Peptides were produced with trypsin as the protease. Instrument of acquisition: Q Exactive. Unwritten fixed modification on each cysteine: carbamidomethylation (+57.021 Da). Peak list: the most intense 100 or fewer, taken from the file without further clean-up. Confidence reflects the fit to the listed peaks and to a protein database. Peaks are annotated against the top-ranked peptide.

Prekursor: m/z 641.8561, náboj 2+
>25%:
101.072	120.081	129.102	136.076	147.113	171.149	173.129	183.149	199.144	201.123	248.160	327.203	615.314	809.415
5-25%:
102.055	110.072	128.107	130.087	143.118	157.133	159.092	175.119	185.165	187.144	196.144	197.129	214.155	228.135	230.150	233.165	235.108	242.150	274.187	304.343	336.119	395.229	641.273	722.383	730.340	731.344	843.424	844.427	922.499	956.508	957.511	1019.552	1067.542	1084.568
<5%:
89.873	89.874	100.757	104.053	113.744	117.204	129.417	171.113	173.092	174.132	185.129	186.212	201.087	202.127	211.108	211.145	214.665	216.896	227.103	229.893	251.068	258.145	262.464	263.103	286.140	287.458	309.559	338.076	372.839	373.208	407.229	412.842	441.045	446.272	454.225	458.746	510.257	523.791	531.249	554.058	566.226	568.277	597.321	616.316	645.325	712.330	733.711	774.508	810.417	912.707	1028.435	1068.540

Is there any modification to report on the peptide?
None.

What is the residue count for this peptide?
Residue count: 11.

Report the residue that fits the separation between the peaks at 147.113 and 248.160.
Measured gap 101.047 versus residue mass 101.048: a match to threonine (T).

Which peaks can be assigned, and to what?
[(147.113, "y1 +K"), (248.160, "y2 +T"), (395.229, "y3 +F"), (615.314, "y5 +GY"), (730.340, "y6 +D"), (843.424, "y7 +L"), (956.508, "y8 +L"), (1084.568, "y9 +Q"), (199.144, "b2 +VV"), (327.203, "b3 +Q"), (129.102, "y1-H2O"), (130.087, "y1-NH3"), (230.150, "y2-H2O"), (712.330, "y6-H2O"), (1067.542, "y9-NH3"), (171.149, "a2"), (214.155, "internal QL-CO"), (228.135, "internal VQ"), (242.150, "internal QL"), (286.140, "internal LDG"), (336.119, "internal DGY"), (101.072, "immonium Q"), (120.081, "immonium F"), (136.076, "immonium Y"), (616.316, "y5 13C"), (731.344, "y6 13C"), (844.427, "y7 13C"), (957.511, "y8 13C"), (1068.540, "y9-NH3 13C")]

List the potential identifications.
VVQLLDGYFTK
Posterior probability: 99%
Next best: -

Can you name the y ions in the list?
y1, y2, y3, y5, y6, y7, y8 and y9.

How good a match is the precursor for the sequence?
Theoretical m/z = 641.8557, thus error = +0.6 ppm.